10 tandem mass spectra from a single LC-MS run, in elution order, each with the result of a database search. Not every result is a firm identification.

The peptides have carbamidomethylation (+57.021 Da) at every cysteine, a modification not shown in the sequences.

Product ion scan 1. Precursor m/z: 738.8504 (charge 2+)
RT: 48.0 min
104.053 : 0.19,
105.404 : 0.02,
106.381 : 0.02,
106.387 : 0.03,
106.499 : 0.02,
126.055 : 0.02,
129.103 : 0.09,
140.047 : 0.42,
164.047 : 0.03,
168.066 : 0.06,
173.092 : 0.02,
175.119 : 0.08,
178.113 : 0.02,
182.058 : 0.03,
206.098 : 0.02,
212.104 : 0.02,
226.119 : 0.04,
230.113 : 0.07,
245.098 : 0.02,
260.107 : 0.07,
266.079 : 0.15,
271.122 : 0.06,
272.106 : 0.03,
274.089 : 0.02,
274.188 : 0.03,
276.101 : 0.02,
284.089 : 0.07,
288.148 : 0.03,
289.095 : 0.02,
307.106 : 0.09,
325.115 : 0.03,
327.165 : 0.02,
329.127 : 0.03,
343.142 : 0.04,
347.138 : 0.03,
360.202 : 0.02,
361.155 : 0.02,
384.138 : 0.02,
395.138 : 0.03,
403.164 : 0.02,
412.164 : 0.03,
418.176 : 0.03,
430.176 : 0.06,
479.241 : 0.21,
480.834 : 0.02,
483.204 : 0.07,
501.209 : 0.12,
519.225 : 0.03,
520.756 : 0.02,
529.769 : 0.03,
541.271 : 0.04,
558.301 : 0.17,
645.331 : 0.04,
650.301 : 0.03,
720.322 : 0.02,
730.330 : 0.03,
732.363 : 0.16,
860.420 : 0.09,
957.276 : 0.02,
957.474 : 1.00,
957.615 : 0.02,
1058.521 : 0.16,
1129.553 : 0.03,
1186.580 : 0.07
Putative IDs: {"ASMGATPQSSPTGQR isolated at M+1": "99%"}
Chemical formula: C58H98N20O23S
Monoisotopic mass: 1474.6834 Da
Peak labels: [(104.05, "M immonium"), (173.09, "internal AT"), (175.12, "y_1"), (212.10, "internal GAT-H2O"), (226.12, "internal PQ"), (230.11, "internal GAT"), (260.11, "internal MGA"), (272.11, "b_3-H2O"), (276.10, "internal SMG"), (327.17, "internal TPQ"), (329.13, "b_4-H2O"), (347.14, "b_4"), (360.20, "y_3"), (361.16, "internal MGAT"), (418.18, "b_5"), (479.24, "y_9++"), (501.21, "b_6-H2O"), (519.23, "b_6"), (520.76, "y_10-H2O++"), (529.77, "y_10++"), (541.27, "y_5-NH3"), (558.30, "y_5"), (645.33, "y_6"), (732.36, "y_7"), (860.42, "y_8"), (957.47, "y_9"), (1058.52, "y_10"), (1129.55, "y_11"), (1186.58, "y_12")]

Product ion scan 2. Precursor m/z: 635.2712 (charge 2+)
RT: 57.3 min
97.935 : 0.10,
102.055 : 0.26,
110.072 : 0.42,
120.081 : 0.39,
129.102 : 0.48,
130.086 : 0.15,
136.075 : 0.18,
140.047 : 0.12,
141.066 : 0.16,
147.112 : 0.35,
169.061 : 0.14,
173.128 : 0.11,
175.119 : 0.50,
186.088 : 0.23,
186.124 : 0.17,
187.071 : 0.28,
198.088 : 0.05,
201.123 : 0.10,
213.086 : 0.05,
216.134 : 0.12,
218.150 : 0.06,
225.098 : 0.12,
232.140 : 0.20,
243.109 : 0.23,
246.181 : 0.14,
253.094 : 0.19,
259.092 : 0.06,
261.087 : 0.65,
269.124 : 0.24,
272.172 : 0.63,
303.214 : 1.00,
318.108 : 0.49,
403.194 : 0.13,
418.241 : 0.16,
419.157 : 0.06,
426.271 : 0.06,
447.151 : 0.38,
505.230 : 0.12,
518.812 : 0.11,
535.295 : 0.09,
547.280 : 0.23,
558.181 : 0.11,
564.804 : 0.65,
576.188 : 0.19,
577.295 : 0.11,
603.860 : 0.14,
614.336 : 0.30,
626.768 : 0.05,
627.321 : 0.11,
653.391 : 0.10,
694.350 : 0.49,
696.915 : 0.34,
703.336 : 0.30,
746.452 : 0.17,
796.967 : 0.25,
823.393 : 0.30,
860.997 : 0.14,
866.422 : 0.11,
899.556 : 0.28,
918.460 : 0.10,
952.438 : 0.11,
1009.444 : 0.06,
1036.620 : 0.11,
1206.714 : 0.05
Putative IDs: {"YN[Ammonia-loss]GEEFEDKR": "70%", "anything else": "30%"}
Peak labels: [(102.06, "E immonium"), (120.08, "F immonium"), (136.08, "Y immonium"), (175.12, "y_1"), (261.09, "b_2"), (303.21, "y_2"), (318.11, "b_3"), (403.19, "y_6-H2O++"), (418.24, "y_3"), (419.16, "a_4"), (447.15, "b_4"), (505.23, "y_8++"), (547.28, "y_4"), (558.18, "b_5-H2O"), (576.19, "b_5"), (694.35, "y_5"), (823.39, "y_6"), (952.44, "y_7")]

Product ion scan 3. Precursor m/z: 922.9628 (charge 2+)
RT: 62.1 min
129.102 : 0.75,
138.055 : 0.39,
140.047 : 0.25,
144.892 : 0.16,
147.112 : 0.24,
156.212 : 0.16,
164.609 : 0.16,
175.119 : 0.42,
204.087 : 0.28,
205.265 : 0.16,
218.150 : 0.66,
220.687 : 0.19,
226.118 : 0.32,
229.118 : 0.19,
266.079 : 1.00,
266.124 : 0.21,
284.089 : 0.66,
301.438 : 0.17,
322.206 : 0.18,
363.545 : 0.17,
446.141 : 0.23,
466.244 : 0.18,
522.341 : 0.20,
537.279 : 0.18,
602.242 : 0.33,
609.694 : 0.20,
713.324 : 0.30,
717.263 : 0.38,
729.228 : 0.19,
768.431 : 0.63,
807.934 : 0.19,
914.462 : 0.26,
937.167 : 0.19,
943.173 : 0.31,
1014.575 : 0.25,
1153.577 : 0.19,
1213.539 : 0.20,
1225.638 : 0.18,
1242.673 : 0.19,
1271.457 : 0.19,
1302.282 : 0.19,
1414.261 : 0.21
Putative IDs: {"DDNKEDIFVHQTAIAK isolated at M+1": "90%"}
Chemical formula: C80H126N22O28
Monoisotopic mass: 1842.9112 Da
Peak labels: [(129.10, "y_1-H2O"), (147.11, "y_1"), (218.15, "y_2"), (602.24, "b_5"), (717.26, "b_6"), (768.43, "y_7"), (1014.58, "y_9"), (1213.54, "b_10"), (1225.64, "y_11-NH3"), (1242.67, "y_11")]

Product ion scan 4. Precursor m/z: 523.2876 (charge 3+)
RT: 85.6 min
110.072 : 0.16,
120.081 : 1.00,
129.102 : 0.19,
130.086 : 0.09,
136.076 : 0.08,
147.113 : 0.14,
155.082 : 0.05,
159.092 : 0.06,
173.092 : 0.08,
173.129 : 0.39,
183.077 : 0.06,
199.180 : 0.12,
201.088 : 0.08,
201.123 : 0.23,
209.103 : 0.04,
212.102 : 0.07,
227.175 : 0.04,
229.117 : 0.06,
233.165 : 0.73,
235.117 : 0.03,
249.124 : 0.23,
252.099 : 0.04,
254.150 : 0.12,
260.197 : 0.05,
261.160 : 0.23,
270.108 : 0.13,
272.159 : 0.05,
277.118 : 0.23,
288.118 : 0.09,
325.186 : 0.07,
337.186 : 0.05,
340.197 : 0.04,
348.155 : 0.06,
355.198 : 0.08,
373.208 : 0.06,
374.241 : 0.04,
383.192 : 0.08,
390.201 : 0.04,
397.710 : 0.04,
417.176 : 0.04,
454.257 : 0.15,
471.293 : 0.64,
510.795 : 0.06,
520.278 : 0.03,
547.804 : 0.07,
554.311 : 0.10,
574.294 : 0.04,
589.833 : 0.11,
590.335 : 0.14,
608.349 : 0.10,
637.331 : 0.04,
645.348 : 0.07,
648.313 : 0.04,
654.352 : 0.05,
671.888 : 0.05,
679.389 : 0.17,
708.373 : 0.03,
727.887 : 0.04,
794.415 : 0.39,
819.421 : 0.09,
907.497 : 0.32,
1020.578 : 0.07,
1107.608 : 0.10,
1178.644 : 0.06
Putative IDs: {"IFEASLLDAHPNLK": "75%", "anything else": "25%"}
Peak labels: [(110.07, "H immonium"), (120.08, "F immonium"), (129.10, "y_1-H2O"), (130.09, "y_1-NH3"), (147.11, "y_1"), (173.09, "internal EA-CO"), (173.13, "internal SL-CO"), (183.08, "internal EA-H2O"), (199.18, "internal LL-CO"), (201.09, "internal EA"), (201.12, "internal SL"), (209.10, "internal AH"), (212.10, "internal PN"), (227.18, "internal LL"), (229.12, "internal LD"), (233.17, "a_2"), (235.12, "internal HP"), (249.12, "internal FE-CO"), (254.15, "internal ASL-H2O"), (260.20, "y_2"), (261.16, "b_2"), (270.11, "internal EAS-H2O"), (272.16, "internal ASL"), (277.12, "internal FE"), (288.12, "internal EAS"), (325.19, "internal PNL"), (340.20, "y_6++"), (348.16, "internal FEA"), (374.24, "y_3"), (390.20, "b_3"), (397.71, "y_7++"), (454.26, "y_8++"), (471.29, "y_4"), (510.80, "y_9++"), (554.31, "y_10++"), (589.83, "y_11++"), (590.34, "y_11++ iso1"), (608.35, "y_5"), (645.35, "y_12-H2O++"), (654.35, "y_12++"), (679.39, "y_6"), (727.89, "y_13++"), (794.42, "y_7"), (907.50, "y_8"), (1020.58, "y_9"), (1107.61, "y_10"), (1178.64, "y_11")]

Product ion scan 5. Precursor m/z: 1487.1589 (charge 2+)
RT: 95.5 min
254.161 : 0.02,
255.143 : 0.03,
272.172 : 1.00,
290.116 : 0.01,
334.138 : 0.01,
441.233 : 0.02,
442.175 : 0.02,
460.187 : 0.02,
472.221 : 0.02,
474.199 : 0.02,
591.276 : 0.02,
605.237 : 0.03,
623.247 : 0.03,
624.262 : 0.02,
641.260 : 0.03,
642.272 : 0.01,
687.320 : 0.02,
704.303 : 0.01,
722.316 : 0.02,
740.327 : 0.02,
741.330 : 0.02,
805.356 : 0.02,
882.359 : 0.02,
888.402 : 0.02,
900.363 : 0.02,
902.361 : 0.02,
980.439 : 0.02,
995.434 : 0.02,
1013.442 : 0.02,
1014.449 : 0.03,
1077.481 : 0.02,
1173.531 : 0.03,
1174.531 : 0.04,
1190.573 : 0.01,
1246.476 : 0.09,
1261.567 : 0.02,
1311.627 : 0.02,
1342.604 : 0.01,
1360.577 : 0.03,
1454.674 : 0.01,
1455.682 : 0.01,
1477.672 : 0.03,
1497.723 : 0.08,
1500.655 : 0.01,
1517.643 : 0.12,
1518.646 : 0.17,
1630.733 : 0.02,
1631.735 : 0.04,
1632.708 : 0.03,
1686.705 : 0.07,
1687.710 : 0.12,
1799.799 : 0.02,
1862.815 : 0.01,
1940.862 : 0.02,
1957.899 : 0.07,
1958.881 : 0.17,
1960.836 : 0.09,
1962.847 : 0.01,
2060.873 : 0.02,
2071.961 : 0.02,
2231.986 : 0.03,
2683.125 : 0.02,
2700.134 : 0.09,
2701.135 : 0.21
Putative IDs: {"SAMSTYVCLPTELPCSPTSSNHYDPR isolated at M+3": "80%", "SAMSTYVCLPTELPCSPTSSN[Deamidated]HYDPR isolated at M+2": "10%"}
Deamidation and a 13C precursor both add about 1 Da.
Peak labels (first sequence): [(254.16, "y_2-H2O"), (255.14, "y_2-NH3"), (272.17, "y_2"), (290.12, "b_3"), (441.23, "internal LPTE"), (442.18, "internal PCSP"), (460.19, "b_5-H2O"), (472.22, "internal CLPT"), (623.25, "b_6-H2O"), (641.26, "b_6"), (687.32, "y_5"), (722.32, "b_7-H2O"), (740.33, "b_7"), (741.33, "b_7 iso1"), (882.36, "b_8-H2O"), (888.40, "y_7"), (900.36, "b_8"), (995.43, "b_9-H2O"), (1013.44, "b_9"), (1014.45, "b_9 iso1"), (1173.53, "y_10"), (1174.53, "y_10 iso1"), (1517.64, "y_13"), (1518.65, "y_13 iso1"), (1630.73, "y_14"), (1631.74, "y_14 iso1"), (1940.86, "y_17-NH3"), (1957.90, "y_17")]

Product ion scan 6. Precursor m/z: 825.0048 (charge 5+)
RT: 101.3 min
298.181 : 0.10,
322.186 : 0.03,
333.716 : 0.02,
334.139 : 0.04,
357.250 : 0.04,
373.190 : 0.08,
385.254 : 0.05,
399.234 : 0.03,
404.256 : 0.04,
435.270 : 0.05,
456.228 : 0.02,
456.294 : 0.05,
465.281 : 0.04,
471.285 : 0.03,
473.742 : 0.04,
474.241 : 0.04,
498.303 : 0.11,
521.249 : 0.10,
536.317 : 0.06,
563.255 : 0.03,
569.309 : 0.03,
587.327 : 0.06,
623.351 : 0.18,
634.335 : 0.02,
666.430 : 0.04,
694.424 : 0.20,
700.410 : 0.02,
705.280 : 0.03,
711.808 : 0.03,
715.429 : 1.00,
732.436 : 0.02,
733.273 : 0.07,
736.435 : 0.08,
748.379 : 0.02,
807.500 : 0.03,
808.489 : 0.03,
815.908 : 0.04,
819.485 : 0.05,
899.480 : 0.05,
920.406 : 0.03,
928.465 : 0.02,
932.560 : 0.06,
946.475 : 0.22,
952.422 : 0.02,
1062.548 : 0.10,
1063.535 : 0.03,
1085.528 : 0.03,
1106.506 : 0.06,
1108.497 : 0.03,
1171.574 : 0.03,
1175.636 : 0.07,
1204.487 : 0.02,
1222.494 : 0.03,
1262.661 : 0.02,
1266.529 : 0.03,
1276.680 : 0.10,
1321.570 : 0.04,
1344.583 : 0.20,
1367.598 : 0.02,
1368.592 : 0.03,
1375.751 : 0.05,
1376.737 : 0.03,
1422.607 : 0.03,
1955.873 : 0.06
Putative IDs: {"RLCTAVNEIDKQLGFQHTEEHGYLSSCPTNLGTGMR isolated at M+1": "50%", "RLCTAVN[Deamidated]EIDKQLGFQHTEEHGYLSSCPTNLGTGMR": "5%", "anything else": "45%"}
Deamidation and a 13C precursor both add about 1 Da.
Peak labels (first sequence): [(473.74, "y_9++"), (474.24, "y_9++ iso1"), (521.25, "y_5"), (634.34, "y_6"), (748.38, "y_7"), (928.47, "y_9-H2O"), (946.48, "y_9"), (1106.51, "y_10")]

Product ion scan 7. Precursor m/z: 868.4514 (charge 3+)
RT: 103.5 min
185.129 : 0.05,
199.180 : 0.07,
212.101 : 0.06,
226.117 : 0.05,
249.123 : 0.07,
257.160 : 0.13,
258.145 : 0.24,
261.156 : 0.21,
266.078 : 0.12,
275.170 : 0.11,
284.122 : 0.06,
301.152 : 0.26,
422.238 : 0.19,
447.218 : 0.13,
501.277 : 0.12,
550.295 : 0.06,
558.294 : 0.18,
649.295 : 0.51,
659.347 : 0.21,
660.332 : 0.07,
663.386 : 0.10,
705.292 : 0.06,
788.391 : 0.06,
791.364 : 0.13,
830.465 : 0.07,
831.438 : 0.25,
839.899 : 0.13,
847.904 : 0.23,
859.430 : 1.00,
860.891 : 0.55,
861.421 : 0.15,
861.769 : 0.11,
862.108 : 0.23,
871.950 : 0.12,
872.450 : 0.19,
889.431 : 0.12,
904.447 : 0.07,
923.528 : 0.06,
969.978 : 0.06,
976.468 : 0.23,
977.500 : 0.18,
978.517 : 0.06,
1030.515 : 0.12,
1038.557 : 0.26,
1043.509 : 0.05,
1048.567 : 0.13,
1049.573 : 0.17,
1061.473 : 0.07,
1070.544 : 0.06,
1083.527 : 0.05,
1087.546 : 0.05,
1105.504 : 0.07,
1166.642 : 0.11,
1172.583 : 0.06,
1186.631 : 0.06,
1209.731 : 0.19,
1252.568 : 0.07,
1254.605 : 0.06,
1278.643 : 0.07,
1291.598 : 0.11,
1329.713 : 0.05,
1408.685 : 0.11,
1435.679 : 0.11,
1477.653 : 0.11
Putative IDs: {"RFESEPLPSQTYKDFLLQFQK isolated at M+2": "99%"}
Chemical formula: C121H181N29O35
Monoisotopic mass: 2600.3275 Da
Peak labels: [(257.16, "y_2-H2O"), (258.15, "y_2-NH3"), (275.17, "y_2"), (422.24, "y_3"), (550.30, "y_4"), (649.30, "b_5"), (663.39, "y_5"), (839.90, "b_14++"), (859.43, "b_7"), (861.77, "precursor-H2O+++"), (862.11, "precursor-NH3+++"), (871.95, "y_14++"), (872.45, "y_14++ iso1"), (923.53, "y_7"), (969.98, "b_16++"), (1038.56, "y_8"), (1043.51, "b_9"), (1166.64, "y_9"), (1254.61, "b_11-H2O"), (1329.71, "y_10"), (1435.68, "b_12")]

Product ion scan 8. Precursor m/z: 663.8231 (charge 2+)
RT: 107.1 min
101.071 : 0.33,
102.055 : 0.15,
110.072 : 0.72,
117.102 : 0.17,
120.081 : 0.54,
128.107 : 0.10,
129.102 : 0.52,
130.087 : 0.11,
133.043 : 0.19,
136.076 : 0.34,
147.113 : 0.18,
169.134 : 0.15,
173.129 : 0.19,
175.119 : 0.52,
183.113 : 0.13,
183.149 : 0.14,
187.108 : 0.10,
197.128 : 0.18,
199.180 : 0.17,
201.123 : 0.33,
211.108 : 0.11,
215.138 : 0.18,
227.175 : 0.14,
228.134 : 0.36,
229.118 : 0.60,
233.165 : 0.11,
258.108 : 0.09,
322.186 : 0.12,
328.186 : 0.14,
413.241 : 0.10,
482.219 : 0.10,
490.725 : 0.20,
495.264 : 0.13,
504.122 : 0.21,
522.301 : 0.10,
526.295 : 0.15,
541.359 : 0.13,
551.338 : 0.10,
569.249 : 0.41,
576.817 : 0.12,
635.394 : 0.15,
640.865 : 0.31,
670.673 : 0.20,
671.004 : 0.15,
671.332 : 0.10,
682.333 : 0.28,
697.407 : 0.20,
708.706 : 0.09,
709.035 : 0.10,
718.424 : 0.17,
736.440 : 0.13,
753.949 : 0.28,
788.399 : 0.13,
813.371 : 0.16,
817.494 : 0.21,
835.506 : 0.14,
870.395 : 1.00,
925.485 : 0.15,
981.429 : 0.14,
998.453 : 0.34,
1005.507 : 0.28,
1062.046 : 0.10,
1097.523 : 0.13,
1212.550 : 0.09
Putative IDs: {"IDVQGMISCFR isolated at M+1": "99%"}
Chemical formula: C56H92N16O17S2
Monoisotopic mass: 1324.6268 Da
Peak labels: [(101.07, "Q immonium"), (120.08, "F immonium"), (133.04, "C(cam) immonium"), (175.12, "y_1"), (201.12, "a_2"), (211.11, "b_2-H2O"), (229.12, "b_2"), (322.19, "y_2"), (328.19, "b_3"), (482.22, "y_3"), (490.73, "y_8-H2O++"), (569.25, "y_4"), (682.33, "y_5"), (813.37, "y_6"), (870.40, "y_7"), (981.43, "y_8-NH3"), (998.45, "y_8"), (1097.52, "y_9"), (1212.55, "y_10")]

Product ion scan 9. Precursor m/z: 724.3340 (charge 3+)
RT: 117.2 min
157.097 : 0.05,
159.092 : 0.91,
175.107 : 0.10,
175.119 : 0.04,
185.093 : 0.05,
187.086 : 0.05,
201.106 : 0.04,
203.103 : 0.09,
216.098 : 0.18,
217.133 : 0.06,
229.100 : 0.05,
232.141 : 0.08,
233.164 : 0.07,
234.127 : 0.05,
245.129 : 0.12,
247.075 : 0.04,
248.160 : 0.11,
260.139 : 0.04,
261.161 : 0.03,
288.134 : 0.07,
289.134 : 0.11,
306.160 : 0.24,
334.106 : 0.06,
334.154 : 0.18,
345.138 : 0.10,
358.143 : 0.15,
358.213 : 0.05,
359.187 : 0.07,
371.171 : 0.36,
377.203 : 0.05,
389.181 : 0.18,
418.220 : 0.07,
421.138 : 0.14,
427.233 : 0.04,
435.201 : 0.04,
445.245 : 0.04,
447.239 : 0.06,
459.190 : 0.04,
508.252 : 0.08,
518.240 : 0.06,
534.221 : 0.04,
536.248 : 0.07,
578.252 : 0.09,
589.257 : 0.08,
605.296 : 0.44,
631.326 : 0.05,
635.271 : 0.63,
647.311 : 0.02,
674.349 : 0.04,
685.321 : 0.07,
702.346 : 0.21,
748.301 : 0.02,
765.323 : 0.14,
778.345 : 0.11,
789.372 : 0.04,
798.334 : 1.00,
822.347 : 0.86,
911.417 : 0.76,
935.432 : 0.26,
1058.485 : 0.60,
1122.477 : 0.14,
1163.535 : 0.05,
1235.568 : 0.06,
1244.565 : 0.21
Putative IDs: {"TNEPFISSMDLIGCPMETK isolated at M+1": "99%"}
Chemical formula: C92H148N22O32S3
Monoisotopic mass: 2168.9792 Da
Peak labels: [(216.10, "b_2"), (248.16, "y_2"), (334.11, "internal SMD"), (345.14, "b_3"), (358.14, "internal PME"), (358.21, "internal PFI"), (359.19, "y_3-H2O"), (377.20, "y_3"), (421.14, "internal SSMD"), (445.25, "internal PFIS"), (459.19, "internal PMET"), (589.26, "b_5"), (605.30, "y_5"), (674.35, "a_6"), (685.32, "b_6-NH3"), (702.35, "b_6"), (748.30, "y_6-NH3"), (765.32, "y_6"), (789.37, "b_7"), (822.35, "y_7"), (935.43, "y_8"), (1122.48, "b_10"), (1163.54, "y_10"), (1235.57, "b_11")]

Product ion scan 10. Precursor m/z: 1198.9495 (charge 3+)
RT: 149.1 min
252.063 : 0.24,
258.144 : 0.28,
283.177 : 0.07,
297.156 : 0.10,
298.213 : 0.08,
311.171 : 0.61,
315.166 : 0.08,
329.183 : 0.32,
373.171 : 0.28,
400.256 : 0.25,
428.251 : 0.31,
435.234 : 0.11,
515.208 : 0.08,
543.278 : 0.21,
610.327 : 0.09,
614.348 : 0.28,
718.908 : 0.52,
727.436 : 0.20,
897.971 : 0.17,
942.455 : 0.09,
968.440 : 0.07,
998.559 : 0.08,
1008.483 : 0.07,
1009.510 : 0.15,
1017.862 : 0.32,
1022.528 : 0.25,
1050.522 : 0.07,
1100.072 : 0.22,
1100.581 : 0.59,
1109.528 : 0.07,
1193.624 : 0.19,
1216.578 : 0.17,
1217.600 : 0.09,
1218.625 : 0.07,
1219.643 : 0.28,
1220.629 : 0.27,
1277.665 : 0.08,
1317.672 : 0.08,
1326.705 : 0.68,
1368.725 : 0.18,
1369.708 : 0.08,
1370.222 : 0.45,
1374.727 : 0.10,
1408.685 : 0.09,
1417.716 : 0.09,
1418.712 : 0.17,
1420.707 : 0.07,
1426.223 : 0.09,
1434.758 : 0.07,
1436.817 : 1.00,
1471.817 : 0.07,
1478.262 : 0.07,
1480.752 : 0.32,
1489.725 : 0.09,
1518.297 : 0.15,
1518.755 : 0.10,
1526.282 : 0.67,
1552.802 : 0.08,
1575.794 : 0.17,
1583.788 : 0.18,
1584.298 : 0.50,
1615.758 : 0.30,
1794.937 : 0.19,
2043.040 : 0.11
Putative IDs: {"GISAVDPSQSPLGWGVTFGWDPELVRDLPALDAK isolated at M+1": "90%"}
Chemical formula: C164H249N41O50
Monoisotopic mass: 3592.8202 Da
Peak labels: [(258.14, "b_3"), (311.17, "b_4-H2O"), (315.17, "y_3-H2O"), (329.18, "b_4"), (373.17, "internal SAVD"), (400.26, "a_5"), (428.25, "b_5"), (543.28, "b_6"), (614.35, "y_6"), (718.91, "y_13++"), (727.44, "y_7"), (897.97, "y_16++"), (942.46, "b_10"), (998.56, "y_9"), (1100.07, "y_20++"), (1100.58, "y_20++ iso1"), (1317.67, "y_24-H2O++"), (1326.71, "y_24++"), (1370.22, "y_25++"), (1436.82, "y_13"), (1526.28, "y_28++"), (1583.79, "y_29++"), (1584.30, "y_29++ iso1"), (1794.94, "y_16"), (2043.04, "y_18")]

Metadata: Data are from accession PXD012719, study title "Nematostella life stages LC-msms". The biological source of the sample is Nematostella vectensis. Digestion protease: trypsin. Instrument = Q Exactive; fragmentation = HCD.